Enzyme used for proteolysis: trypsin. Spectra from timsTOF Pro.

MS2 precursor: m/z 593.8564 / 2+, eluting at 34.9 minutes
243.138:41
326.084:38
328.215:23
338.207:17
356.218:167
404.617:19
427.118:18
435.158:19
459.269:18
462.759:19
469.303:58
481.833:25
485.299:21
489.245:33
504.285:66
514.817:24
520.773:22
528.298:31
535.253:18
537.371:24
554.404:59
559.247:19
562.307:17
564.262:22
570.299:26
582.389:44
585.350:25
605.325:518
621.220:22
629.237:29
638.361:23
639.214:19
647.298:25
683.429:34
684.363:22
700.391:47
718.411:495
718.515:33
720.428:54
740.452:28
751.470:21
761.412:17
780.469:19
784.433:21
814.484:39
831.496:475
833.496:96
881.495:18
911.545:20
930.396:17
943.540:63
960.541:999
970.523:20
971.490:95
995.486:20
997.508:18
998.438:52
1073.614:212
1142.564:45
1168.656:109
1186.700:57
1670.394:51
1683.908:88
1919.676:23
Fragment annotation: y4 504.285; y5 +T 605.325; y6 +L 718.411; y7 +L 831.496; y8 +E 960.541; y9 +L 1073.614; b3 +ILE 356.218; b4 +L 469.303; b5 +L 582.389; b6 +T 683.429; b8 +EV 911.545; y6-H2O 700.391; b3-H2O 338.207; p-NH3++ 585.350; p 1186.700
Proposed peptide: ILELLTEVTR (prob. 0.99)
Theoretical neutral mass: 1185.6969 Da; Precursor mass error: +1.1 ppm; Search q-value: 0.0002; Measured neutral mass: 1185.698 Da; Peptide ends: one end was not made by the enzyme